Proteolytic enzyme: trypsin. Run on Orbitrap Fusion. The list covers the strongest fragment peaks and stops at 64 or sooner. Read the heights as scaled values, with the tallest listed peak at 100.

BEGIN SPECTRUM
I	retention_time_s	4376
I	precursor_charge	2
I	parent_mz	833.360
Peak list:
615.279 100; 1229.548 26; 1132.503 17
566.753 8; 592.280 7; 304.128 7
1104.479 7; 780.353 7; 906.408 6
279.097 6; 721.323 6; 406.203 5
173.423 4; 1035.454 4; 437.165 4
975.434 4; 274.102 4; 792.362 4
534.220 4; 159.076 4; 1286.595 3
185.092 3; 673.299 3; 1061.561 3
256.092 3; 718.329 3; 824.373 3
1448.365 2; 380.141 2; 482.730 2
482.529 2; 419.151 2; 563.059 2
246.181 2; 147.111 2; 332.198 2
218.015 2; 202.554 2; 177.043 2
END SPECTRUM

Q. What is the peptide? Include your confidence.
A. GTYDPPENAEWGSSR
How sure: near certain
Close rivals: nothing close

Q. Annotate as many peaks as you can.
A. 406.20 = y4, 592.28 = y5, 721.32 = y6, 792.36 = y7, 906.41 = y8, 1035.45 = y9, 1132.50 = y10, 566.75 = y10²⁺, 1229.55 = y11, 615.28 = y11²⁺, 159.08 = b2, 437.17 = b4, 534.22 = b5, 304.13 = b3-H2O, 419.15 = b4-H2O, 279.10 = int YD

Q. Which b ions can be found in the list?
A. b2, b4 and b5.

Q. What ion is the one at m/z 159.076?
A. You are looking at b2 at m/z 159.076, which corresponds to the first 2 residues (GT), charge 1+.

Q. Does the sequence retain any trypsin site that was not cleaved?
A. No missed cleavages.